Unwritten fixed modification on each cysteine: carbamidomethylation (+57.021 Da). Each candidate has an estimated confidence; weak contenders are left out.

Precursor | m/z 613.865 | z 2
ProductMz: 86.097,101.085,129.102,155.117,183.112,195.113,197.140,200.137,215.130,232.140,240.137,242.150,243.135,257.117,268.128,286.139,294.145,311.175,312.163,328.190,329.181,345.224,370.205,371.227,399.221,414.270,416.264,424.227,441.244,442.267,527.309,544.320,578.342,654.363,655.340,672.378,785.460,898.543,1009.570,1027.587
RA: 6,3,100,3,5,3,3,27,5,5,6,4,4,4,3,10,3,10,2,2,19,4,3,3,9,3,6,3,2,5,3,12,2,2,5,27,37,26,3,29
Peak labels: y2 232.14; y3 345.22; y4 416.26; y5 544.32; y6 672.38; y7 785.46; y8 898.54; y9 1027.59; y10^2 578.34; b2 200.14; b3 329.18; b4 442.27; y9-H2O 1009.57; b2-NH3 183.11; b3-H2O 311.18; a4 414.27; LQ internal 242.15; EI internal 243.14; LQQ internal 370.21; KEI internal 371.23; LQQA internal 441.24; imm. L/I 86.10
Candidates, best first:
1. AKEILQQALRG	99%
Modified residues: none | Molecular formula: C53H95N17O16 | Monoisotopic mass: 1225.7143 Da | Backbone bonds with an ion: 9 of 10 | Precursor neutral mass: 1225.715 Da | Stretches of unproven order: R10-G11

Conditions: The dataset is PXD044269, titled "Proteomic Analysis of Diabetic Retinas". Taxonomy: Mus musculus. Experimental condition: strain: C57BL/6J; material: retina; extract: global proteome (no glycan enrichment). Protease used: trypsin. The instrument in this experiment was LTQ Orbitrap Velos.